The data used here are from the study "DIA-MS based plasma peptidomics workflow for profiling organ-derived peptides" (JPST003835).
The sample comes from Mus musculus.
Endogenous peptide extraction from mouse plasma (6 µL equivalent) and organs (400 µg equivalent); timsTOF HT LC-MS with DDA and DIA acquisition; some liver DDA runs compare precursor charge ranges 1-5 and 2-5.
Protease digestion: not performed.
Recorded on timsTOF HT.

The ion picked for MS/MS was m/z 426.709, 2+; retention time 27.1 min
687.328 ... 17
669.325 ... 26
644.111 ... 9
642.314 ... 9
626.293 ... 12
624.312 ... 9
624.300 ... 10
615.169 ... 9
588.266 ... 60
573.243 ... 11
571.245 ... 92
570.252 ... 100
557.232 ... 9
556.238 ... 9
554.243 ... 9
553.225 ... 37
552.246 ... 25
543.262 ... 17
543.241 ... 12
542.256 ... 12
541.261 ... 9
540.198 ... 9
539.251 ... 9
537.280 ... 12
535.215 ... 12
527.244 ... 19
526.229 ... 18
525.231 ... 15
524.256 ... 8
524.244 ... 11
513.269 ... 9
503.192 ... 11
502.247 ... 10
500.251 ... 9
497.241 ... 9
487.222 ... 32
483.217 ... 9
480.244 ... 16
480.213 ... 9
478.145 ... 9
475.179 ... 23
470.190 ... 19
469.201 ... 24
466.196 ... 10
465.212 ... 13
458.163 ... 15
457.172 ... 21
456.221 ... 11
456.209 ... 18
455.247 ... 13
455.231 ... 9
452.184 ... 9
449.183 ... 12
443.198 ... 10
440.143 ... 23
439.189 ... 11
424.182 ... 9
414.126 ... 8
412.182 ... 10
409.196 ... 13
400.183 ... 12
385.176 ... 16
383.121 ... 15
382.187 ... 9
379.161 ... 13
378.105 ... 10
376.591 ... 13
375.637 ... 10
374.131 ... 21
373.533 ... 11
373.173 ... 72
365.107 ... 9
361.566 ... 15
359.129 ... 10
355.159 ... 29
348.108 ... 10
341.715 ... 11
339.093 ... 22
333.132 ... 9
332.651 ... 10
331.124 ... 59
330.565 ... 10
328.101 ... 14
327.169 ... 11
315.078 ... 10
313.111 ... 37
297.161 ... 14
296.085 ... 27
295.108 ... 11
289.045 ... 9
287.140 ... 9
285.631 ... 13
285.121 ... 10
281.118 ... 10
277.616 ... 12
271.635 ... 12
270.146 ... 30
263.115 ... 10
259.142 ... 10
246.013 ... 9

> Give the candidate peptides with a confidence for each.
SGIDNTVF, probability 90%

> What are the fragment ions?
331.124: int. DNT | 355.159: b4-H2O | 373.173: b4 | 400.183: int. GIDN | 469.201: b5-H2O | 470.190: b5-NH3 | 480.244: y4 | 487.222: b5 | 570.252: b6-H2O | 571.245: b6-NH3 | 588.266: b6 | 669.325: b7-H2O | 687.328: b7